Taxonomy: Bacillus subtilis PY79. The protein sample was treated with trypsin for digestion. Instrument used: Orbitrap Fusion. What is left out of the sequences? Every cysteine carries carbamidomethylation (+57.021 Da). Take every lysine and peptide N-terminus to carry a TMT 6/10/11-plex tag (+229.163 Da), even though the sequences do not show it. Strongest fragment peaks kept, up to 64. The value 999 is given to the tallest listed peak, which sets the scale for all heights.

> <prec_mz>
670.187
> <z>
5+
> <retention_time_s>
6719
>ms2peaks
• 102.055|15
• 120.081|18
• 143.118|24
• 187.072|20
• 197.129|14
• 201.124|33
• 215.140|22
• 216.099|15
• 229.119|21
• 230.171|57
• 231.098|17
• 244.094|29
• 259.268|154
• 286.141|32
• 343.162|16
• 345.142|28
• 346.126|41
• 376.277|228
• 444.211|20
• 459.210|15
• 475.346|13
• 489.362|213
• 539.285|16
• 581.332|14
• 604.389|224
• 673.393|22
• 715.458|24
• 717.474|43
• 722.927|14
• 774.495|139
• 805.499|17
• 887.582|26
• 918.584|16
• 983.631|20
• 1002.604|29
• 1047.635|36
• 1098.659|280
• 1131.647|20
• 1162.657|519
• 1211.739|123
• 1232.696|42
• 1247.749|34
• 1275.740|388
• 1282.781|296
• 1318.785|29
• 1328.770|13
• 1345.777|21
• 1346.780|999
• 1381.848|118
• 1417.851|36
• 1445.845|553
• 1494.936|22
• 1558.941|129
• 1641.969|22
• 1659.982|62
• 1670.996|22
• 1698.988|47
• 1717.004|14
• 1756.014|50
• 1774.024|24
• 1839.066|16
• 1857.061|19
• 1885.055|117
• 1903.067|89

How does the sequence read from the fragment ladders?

Precursor: m/z 670.187; charge: 5+; neutral mass: 3345.899 Da.

Reading the y ions from the C-terminus, with water plus a proton (19.018) as the start:
y1 376.277: +357.259 = K(+229.16)
y2 489.362: +113.085 = L/I
y3 604.389: +115.027 = D
y4 717.474: +113.085 = L/I
y5 774.495: +57.021 = G
y6 887.582: +113.087 = L/I
y7 1002.604: +115.022 = D
y8 1131.647: +129.043 = E
y9 1232.696: +101.049 = T
y10 1345.777: +113.081 = L/I
Delta (MH+ - last y): 2001.13 = a gap, not read here

Reading from the N-terminal end, the b series starts at a proton (1.007):
b ion 805.499: +804.492 = a gap, not read here
b ion 918.584: +113.085 = L/I
b ion 1047.635: +129.051 = E
b ion 1162.657: +115.022 = D
b ion 1275.740: +113.083 = L/I
b ion 1346.780: +71.040 = A
b ion 1445.845: +99.065 = V
b ion 1558.941: +113.096 = L/I
b ion 1659.982: +101.041 = T
b ion 1717.004: +57.022 = G
b ion 1774.024: +57.020 = G
b ion 1903.067: +129.043 = E

Across the two ladders, b 1903.067 to the complement of y 1345.777: 99.07 = V

That gives [gap 804.492]LEDLAVLTGGEVLTEDLGLDLK; these steps do not settle the rest. L is written for L/I.

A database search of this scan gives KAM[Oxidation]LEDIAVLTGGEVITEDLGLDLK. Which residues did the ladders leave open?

[TMT6plex]-K[TMT6plex]AM[Oxidation] accounts for the 804.492 gap (calc. 804.493).
Total: 3345.893 Da calculated, 3345.899 Da from the precursor.

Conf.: very high
Fragment matches: 376.28: y1; 489.36: y2; 604.39: y3; 717.47: y4; 774.50: y5; 887.58: y6; 1002.60: y7; 1131.65: y8; 1232.70: y9; 1345.78: y10; 673.39: y10^2; 722.93: y11^2; 805.50: b3; 918.58: b4; 1047.64: b5; 1162.66: b6; 1275.74: b7; 1346.78: b8; 1445.85: b9; 1558.94: b10; 1659.98: b11; 1717.00: b12; 1774.02: b13; 1903.07: b14; 983.63: b5-64; 1098.66: b6-64; 1211.74: b7-64; 1282.78: b8-64; 1328.77: b8-18; 1381.85: b9-64; 1494.94: b10-64; 1641.97: b11-18; 1698.99: b12-18; 1756.01: b13-18; 1839.07: b14-64; 1885.06: b14-18; 1247.75: a7; 1318.79: a8; 1417.85: a9; 187.07: GE internal; 197.13: LT-18 internal; 201.12: DI-28 internal; 215.14: LT internal; 216.10: TGG internal; 229.12: DI internal; 231.10: TE internal; 244.09: GGE internal; 286.14: GEV internal; 343.16: GGEV internal; 345.14: TGGE internal; 346.13: TED internal; 459.21: ITED internal; 102.06: Imm-E; 230.17: intact tag